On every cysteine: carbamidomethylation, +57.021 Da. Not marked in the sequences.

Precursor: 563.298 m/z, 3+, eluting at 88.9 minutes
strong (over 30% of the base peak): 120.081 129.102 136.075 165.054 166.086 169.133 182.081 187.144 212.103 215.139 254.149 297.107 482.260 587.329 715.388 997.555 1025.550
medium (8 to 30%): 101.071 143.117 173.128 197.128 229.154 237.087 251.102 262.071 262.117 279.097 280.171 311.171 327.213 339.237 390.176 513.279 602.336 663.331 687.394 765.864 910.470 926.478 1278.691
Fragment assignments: 182.081 (y1); 297.107 (y2); 663.331 (y6); 327.213 (b3); 587.329 (b5); 715.388 (b6); 926.478 (b8); 1025.550 (b9); 513.279 (b9^2); 1278.691 (b12); 279.097 (y2-H2O); 602.336 (b11-H2O^2); 687.394 (a6); 997.555 (a9); 169.133 (internal VP-CO); 197.128 (internal VP); 212.103 (internal PN); 254.149 (internal PVG); 311.171 (internal PNV); 482.260 (internal PVGID); 101.071 (immonium Q); 136.075 (immonium Y)
Peptide call: RIGPYQPNVPVGIDY
Conf.: 0.99
Molecular formula: C78H118N20O22; Theoretical neutral mass: 1686.8730 Da; Intensity explained: 63%; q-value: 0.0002; Precursor neutral mass: 1686.872 Da; Stretches of unproven order: R1-G3, P4-Y5, P7-N8, P10-G12

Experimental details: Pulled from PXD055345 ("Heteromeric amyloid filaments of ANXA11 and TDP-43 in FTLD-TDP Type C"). Sample source (organism): Homo sapiens. The proteins had been digested by chymotrypsin. Tandem mass spectra were obtained on Q Exactive Plus by means of HCD fragmentation.